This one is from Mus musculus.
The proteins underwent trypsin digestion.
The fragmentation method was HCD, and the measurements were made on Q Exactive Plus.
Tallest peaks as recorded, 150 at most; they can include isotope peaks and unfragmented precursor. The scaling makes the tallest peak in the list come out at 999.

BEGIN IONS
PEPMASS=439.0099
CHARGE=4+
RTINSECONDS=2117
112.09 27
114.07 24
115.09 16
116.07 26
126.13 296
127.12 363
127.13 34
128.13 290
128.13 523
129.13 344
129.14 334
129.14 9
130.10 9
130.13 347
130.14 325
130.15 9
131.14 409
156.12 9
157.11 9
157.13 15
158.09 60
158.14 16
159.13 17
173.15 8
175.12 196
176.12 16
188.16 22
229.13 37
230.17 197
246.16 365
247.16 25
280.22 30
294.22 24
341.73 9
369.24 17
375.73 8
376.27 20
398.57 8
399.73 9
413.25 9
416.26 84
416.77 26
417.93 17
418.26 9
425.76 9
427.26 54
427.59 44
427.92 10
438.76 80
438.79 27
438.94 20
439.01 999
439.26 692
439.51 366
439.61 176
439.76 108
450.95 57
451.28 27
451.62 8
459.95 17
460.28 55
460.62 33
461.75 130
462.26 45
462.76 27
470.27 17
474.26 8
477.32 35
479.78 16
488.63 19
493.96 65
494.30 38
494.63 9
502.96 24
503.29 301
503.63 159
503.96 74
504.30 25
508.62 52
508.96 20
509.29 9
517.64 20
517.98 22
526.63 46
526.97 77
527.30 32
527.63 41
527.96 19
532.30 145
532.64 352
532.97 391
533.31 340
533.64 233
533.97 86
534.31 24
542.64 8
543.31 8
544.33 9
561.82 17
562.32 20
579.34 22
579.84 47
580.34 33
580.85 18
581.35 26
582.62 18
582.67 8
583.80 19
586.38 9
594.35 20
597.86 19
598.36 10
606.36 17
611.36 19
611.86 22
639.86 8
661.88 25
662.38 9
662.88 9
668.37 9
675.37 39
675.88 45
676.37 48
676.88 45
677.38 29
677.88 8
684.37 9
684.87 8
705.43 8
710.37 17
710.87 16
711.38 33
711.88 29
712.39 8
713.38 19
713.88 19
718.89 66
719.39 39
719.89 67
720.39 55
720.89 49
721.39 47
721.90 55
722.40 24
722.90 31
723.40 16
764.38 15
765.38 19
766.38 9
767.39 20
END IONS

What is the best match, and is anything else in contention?
[TMT6plex]-K[TMT6plex]M[Dioxidation]GDK[TMT6plex]VEAR, probable

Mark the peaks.
112.09 immonium R-NH3, 126.13 tag reporter, 127.12 tag reporter, 127.13 tag reporter, 128.13 tag reporter, 128.13 tag reporter, 129.13 tag reporter, 129.14 tag reporter, 129.14 tag reporter, 130.13 tag reporter, 130.14 tag reporter, 130.15 tag reporter, 131.14 tag reporter, 157.11 y1-H2O, 158.09 y1-NH3, 175.12 y1, 176.12 y1 isotope, 229.13 y2-NH3, 230.17 tag ion, 246.16 y2, 247.16 y2 isotope, 294.22 b1^2+, 375.73 b2^2+, 416.26 y5^2+, 416.77 y5^2+ isotope, 427.26 b5^3+, 427.59 b5^3+ isotope, 427.92 b5^3+ 2nd isotope, 439.01 p^4+, 439.26 p^4+ isotope, 439.51 p^4+ 2nd isotope, 439.76 p^4+ 3rd isotope, 460.28 b6^3+, 460.62 b6^3+ isotope, 461.75 b4^2+, 462.26 b4^2+ isotope, 462.76 b4^2+ 2nd isotope, 474.26 y4, 503.29 b7^3+, 503.63 b7^3+ isotope, 503.96 b7^3+ 2nd isotope, 504.30 b7^3+ 3rd isotope, 583.80 y8^2+, 586.38 internal K[TMT6plex]VE

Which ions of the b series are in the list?
b1, b2, b4, b5, b6 and b7.

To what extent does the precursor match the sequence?
The computed m/z is 439.0116; the error is therefore -3.8 ppm.

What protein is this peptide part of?
Pyruvate carboxylase, mitochondrial (Pc, Q05920), residues 148 to 156; number of other genes with the same peptide: 1.